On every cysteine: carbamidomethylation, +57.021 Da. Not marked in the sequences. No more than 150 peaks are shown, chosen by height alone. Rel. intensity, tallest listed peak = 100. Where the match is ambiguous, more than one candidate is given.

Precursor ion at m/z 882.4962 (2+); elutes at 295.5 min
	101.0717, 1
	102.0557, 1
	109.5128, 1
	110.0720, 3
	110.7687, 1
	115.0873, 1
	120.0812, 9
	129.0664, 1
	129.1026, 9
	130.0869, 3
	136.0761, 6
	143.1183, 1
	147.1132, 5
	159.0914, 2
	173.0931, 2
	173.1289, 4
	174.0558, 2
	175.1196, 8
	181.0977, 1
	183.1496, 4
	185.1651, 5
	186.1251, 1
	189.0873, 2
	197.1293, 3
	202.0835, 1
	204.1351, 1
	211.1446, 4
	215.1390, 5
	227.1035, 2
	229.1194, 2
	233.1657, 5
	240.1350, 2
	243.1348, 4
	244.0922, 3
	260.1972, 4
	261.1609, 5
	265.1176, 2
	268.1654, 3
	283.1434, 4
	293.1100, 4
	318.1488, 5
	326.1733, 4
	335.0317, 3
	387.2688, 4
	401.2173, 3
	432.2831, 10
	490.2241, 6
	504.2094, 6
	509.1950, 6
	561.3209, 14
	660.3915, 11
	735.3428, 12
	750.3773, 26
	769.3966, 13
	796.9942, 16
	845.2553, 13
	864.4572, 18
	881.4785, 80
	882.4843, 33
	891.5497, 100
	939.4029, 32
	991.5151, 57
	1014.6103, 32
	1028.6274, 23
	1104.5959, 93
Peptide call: KSEYELLQLVETAIK, 99%
Calculated monoisotopic mass: 1762.9717 Da; Backbone bonds with an ion: 7 of 14
Explained peaks: y(1) = 147.1132, y(2) = 260.1972, y(4) = 432.2831, y(5) = 561.3209, y(6) = 660.3915, y(9) = 1014.6103, b(6) = 750.3773, b(8) = 991.5151, b(9) = 1104.5959, y(1)-H2O = 129.1026, y(1)-NH3 = 130.0869, b(4)-H2O = 490.2241, TA internal = 173.0931, EL-CO internal = 215.1390, VE internal = 229.1194, EL internal = 243.1348, imm. Q = 101.0717, imm. E = 102.0557, imm. Y = 136.0761

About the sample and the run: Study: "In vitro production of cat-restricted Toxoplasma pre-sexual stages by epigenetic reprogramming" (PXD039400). The study's record names Homo sapiens and Toxoplasma gondii RH. Conditions of this sample: strain: RH AP2XII-1 mAID / AP2XI-2 mAID; material: infected human foreskin fibroblast cells; genotype: AP2XII-1 and AP2XI-2 conditional double knockdown (auxin-inducible degron); treatment: indole-3-acetic acid (AP2 depletion); time: 48 h; medium: DMEM with 10% fetal bovine serum. enzyme=trypsin. Acquisition instrument: Q Exactive HF.